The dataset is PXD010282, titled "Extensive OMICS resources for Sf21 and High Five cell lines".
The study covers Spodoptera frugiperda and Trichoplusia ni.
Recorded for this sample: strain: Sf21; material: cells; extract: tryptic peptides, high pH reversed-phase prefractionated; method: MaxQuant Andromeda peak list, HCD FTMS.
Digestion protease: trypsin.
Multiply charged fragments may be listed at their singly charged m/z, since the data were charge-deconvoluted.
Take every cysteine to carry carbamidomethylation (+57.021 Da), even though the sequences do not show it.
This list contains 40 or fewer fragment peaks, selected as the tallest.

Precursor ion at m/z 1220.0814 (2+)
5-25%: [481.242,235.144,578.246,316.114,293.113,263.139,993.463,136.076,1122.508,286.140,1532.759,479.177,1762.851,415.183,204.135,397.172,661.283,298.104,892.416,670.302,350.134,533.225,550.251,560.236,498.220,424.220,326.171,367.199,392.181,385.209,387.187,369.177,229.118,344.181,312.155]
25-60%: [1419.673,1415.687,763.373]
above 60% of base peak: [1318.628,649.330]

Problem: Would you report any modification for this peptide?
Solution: No reportable modification.

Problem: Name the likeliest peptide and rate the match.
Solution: VYEGEVTELTPVETENPAGGYGK
Certainty: 99%

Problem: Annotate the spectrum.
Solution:
y13 1318.628
y7 649.330
y14 1419.673
y8 763.373
y5 481.242
a2 235.144
b5 578.246
int(EGE) 316.114
int(YE) 293.113
b2 263.139
y10 993.463
immonium Y 136.076
y11 1122.508
int(GEV) 286.140
y15 1532.759
int(YEGE) 479.177
y17 1762.851
int(EGEV) 415.183
y2 204.135
int(EGE-H2O) 298.104
y9 892.416
int(PVETEN) 670.302
int(YEG) 350.134
a5 550.251
b5-H2O 560.236
y4 424.220
int(PVE) 326.171
y3 367.199
b3 392.181
int(GEVT) 387.187
int(EV) 229.118
int(TEL) 344.181